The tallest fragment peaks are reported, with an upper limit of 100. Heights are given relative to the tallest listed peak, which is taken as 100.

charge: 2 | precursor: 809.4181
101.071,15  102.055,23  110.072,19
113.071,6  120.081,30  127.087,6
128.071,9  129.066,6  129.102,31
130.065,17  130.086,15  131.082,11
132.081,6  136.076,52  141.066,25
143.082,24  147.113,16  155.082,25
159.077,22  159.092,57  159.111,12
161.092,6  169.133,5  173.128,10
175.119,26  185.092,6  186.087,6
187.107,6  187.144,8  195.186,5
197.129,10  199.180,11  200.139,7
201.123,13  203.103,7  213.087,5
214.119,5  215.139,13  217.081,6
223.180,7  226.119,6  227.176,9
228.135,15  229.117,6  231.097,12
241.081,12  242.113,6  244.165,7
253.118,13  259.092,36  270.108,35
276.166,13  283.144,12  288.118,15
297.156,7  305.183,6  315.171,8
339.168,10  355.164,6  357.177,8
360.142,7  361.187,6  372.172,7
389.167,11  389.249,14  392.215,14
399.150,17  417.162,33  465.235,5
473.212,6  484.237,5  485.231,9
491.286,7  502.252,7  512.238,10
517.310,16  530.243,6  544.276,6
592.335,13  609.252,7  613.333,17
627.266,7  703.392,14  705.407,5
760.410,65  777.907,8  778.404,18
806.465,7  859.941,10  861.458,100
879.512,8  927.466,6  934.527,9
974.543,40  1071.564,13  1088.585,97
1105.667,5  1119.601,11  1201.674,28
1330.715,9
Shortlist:
1) GTEEINLTGWQLTR 0.99
Mods: none; Molecular formula: C70H112N20O24; Monoisotopic mass: 1616.8158 Da; Matched intensity: 59%; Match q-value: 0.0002
Interpreted peaks:
mz,ion
101.071,immonium Q
102.055,immonium E
131.082,a(2)
141.066,b(2)-H2O
159.077,b(2)
159.092,immonium W
175.119,y(1)
187.144,int LT-CO
197.129,int LT-H2O
200.139,int IN-CO
203.103,int TE-CO
213.087,int TE-H2O
215.139,int LT
228.135,int IN
231.097,int TE
241.081,int EE-H2O
259.092,int EE
270.108,b(3)-H2O
276.166,y(2)
288.118,b(3)
339.168,int EIN-H2O
357.177,int EIN
360.142,int TEE
389.167,a(4)
389.249,y(3)
399.150,b(4)-H2O
417.162,b(4)
473.212,int TGWQ
502.252,a(5)
512.238,b(5)-H2O
517.310,y(4)
530.243,b(5)
592.335,y(10)-H2O^2
627.266,b(6)-NH3
703.392,y(5)
760.410,y(6)
861.458,y(7)
974.543,y(8)
1071.564,y(9)-NH3
1088.585,y(9)
1201.674,y(10)
1330.715,y(11)

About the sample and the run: The biological material was derived from Drosophila melanogaster. Proteolytic enzyme: trypsin. The peptide ions were fragmented by HCD; the mass spectrometer was Q Exactive.